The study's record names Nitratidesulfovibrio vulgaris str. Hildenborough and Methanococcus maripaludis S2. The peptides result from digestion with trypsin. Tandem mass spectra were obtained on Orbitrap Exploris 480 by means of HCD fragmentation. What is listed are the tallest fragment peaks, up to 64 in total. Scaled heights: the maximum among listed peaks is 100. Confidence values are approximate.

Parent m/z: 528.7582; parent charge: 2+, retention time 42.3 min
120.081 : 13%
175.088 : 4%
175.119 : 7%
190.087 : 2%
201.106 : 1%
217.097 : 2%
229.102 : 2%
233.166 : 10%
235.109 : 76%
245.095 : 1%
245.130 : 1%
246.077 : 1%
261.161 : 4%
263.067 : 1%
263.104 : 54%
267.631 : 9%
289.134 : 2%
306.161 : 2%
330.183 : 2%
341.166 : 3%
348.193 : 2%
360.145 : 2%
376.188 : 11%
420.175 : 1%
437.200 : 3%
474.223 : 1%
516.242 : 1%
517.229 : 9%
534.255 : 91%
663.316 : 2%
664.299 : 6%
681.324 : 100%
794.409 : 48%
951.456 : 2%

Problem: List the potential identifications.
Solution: {"DFIFPMMR": "very strong, 99%"}

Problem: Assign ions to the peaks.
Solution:
* 681.324 = y5
* 534.255 = y4
* 235.109 = a2
* 263.104 = b2
* 794.409 = y6
* 120.081 = imm F
* 376.188 = b3
* 233.166 = int FI-CO
* 517.229 = y4-NH3
* 267.631 = y4^2
* 175.119 = y1
* 664.299 = y5-NH3
* 261.161 = int FI
* 437.200 = y3
* 341.166 = y5^2
* 289.134 = y2-NH3
* 229.102 = int PM
* 306.161 = y2
* 360.145 = int PMM
* 348.193 = a3
* 420.175 = y3-NH3
* 245.130 = int FP
* 516.242 = y4-H2O
* 201.106 = int PM-CO
* 245.095 = b2-H2O

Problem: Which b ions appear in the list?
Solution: b2 and b3.